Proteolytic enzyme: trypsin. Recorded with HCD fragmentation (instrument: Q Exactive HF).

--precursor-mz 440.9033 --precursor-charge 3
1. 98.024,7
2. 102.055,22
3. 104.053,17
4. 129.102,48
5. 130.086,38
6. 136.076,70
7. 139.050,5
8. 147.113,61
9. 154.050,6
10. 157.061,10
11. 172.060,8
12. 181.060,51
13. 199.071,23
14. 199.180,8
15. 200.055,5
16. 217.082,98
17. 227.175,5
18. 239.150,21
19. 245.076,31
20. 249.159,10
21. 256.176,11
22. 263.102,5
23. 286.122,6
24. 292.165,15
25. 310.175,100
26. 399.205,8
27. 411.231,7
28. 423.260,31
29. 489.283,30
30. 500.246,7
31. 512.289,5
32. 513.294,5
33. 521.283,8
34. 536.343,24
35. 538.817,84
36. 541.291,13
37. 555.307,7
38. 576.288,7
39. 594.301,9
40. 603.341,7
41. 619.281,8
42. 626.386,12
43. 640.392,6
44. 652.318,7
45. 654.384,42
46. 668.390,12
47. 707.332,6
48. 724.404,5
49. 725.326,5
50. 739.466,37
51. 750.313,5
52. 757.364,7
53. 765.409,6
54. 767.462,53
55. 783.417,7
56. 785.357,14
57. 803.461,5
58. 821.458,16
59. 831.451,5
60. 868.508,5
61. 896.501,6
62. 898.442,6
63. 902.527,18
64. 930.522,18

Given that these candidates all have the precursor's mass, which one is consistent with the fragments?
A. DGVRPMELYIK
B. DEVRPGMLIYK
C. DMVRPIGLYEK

Option B: DEVRPGMLIYK. Count of matched b and y ions: 6 for A, 14 for B and 2 for C.

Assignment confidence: 99%
Assigned peaks: 102.055: E immonium, 104.053: M immonium, 129.102: y(1)-18, 130.086: y(1)-17, 136.076: Y immonium, 147.113: y(1), 199.180: internal-LI-28, 217.082: a(2), 227.175: internal-LI, 245.076: b(2), 256.176: internal-VR, 286.122: internal-PGM, 292.165: y(2)-18, 310.175: y(2), 399.205: internal-PGML, 411.231: y(7)^2+, 423.260: y(3), 489.283: y(8)^2+, 500.246: b(4), 512.289: internal-PGMLI, 536.343: y(4), 538.817: y(9)^2+, 603.341: y(10)^2+, 724.404: y(6), 757.364: a(7), 785.357: b(7), 821.458: y(7), 898.442: b(8)